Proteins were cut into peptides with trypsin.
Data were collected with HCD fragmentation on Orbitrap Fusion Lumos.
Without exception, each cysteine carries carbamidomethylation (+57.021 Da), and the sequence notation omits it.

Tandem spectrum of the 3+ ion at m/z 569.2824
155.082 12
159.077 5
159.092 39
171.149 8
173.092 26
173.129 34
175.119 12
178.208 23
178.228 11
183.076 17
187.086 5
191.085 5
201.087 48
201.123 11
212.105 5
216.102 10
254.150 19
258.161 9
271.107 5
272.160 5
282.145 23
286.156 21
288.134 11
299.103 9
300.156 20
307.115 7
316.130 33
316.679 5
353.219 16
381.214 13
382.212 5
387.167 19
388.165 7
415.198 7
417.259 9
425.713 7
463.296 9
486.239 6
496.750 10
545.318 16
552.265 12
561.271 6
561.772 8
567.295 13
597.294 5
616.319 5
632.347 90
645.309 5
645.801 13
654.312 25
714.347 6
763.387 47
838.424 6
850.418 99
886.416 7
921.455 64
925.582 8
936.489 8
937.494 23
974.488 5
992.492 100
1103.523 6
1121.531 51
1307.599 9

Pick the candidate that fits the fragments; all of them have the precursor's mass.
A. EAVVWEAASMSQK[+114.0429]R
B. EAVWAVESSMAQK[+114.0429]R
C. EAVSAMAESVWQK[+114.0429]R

Choose A, EAVVWEAASMSQK[+114.0429]R. Matched fragment ions of the b and y series: 18 for A, 7 for B and 5 for C.

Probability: 99%
Peaks accounted for: {"992.49": "y8", "850.42": "y6", "632.35": "y4", "921.46": "y7", "1121.53": "y9", "201.09": "b2", "763.39": "y5", "159.09": "imm(W)", "316.13": "internal WE", "173.09": "a2", "654.31": "y10^2", "282.15": "b3-18", "286.16": "internal VW", "300.16": "b3", "387.17": "internal WEA", "183.08": "b2-18", "545.32": "y3", "645.80": "y10-17^2", "567.30": "b5-18", "381.21": "b4-18", "552.27": "y9-18^2", "175.12": "y1", "288.13": "internal WE-28", "496.75": "y8^2", "1307.60": "y10", "417.26": "y2", "258.16": "internal VW-28", "561.77": "y9^2 iso1", "415.20": "internal VWE", "425.71": "y6^2", "1103.52": "y9-18", "561.27": "y9^2", "714.35": "b6", "316.68": "y4^2", "159.08": "internal AS", "974.49": "y8-18", "645.31": "y10-18^2", "272.16": "a3"}